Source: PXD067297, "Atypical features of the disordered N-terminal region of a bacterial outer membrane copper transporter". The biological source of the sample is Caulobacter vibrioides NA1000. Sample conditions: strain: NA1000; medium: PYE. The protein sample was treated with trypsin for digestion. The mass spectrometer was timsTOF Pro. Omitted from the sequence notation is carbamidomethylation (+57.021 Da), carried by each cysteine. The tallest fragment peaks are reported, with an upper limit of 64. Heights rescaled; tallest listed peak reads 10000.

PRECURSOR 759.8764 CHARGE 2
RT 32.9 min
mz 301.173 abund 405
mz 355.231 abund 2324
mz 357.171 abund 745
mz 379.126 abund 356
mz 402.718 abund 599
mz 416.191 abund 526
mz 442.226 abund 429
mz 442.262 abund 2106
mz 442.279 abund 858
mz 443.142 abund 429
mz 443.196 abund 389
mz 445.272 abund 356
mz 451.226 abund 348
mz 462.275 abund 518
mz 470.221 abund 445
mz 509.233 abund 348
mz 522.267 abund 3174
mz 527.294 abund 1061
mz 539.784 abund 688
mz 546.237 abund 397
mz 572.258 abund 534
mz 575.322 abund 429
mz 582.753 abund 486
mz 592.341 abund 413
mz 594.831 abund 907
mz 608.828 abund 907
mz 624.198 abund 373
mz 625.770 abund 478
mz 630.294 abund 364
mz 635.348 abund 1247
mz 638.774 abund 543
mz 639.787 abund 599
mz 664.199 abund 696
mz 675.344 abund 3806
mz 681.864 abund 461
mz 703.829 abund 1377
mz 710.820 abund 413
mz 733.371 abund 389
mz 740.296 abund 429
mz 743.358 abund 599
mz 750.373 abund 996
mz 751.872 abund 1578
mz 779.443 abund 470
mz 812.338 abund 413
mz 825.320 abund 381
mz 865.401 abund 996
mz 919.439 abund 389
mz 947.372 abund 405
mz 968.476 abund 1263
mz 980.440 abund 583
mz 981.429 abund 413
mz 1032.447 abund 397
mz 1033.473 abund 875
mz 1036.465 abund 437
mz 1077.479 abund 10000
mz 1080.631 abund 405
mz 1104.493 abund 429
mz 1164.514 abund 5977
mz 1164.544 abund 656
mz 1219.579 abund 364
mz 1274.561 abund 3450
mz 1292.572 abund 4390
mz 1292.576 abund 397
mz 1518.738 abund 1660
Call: LIQSPDDDLAFER
Conf.: very strong, 99%
Runners-up: none
Modifications: none | Calculated monoisotopic mass: 1517.7362 Da | Precursor error: +1.4 ppm | Matched intensity: 49% | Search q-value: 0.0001 | Protein: DNA 3'-5' helicase (uvrD, A0A0H3C7U0) | Protein positions: 433-445 | Taxon: Caulobacter vibrioides | Precursor neutral mass: 1517.738 Da
Assignments:
1077.48 → y9
1164.51 → y10
1274.56 → y11-H2O
522.27 → y4
355.23 → b3
442.26 → b4
1518.74 → precursor
635.35 → y5
750.37 → y6
865.40 → y7
980.44 → y8
582.75 → y10 2+
1292.58 → y11
451.23 → y3